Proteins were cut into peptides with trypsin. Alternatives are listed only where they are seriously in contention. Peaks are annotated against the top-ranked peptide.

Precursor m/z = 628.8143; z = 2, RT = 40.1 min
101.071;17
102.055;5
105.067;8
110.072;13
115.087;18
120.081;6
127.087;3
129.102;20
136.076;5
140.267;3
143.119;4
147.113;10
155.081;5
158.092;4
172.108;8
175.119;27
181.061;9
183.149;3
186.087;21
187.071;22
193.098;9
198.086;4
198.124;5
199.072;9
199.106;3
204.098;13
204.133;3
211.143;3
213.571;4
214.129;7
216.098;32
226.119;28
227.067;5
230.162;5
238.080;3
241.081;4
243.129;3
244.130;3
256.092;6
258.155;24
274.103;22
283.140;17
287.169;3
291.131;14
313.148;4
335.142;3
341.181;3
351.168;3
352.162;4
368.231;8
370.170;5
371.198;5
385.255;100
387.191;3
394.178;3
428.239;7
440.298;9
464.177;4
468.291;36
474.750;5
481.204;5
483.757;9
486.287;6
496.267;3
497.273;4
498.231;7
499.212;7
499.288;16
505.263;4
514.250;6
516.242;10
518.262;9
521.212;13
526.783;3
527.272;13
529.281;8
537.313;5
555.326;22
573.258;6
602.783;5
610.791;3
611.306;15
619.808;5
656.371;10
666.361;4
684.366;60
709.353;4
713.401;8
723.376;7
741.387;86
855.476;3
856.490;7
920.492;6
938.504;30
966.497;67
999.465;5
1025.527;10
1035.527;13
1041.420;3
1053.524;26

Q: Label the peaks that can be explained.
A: y2 204.098, y3 291.131, y5 516.242, y6 573.258, y10 999.465, b2 258.155, b4 468.291, b5 555.326, b6 684.366, b7 741.387, b7^2+ 371.198, b9 966.497, b9^2+ 483.757, b10 1053.524, b10^2+ 527.272, y2-H2O 186.087, y2-NH3 187.071, y3-NH3 274.103, y5-H2O 498.231, y5-NH3 499.212, b5-H2O 537.313, b6-H2O 666.361, b7-H2O 723.376, b9-H2O^2+ 474.750, b10-H2O 1035.527, b10-H2O^2+ 518.262, a2 230.162, a4 440.298, a6 656.371, a9 938.504, precursor-H2O^2+ 619.808, int. GP-CO 127.087, int. GP 155.081, int. PL-CO 183.149, int. QS-H2O 198.086, int. PQ-CO 198.124, int. TP 199.106, int. PL 211.143, int. QS 216.098, int. PQ 226.119, int. GPQ 283.140, int. PQS 313.148, int. GPQS 370.170, imm. Q 101.071, imm. E 102.055

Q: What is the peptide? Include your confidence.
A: RTPLSEGPQSQG
Assignment confidence: very strong, 99%
Other contenders: -

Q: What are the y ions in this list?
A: y2, y3, y5, y6 and y10.

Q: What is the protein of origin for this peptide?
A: B-cell receptor CD22 (Cd22, P35329), residues 760 to 771.

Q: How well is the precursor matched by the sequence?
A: The m/z calculates to 628.8151, so the error is -1.3 ppm.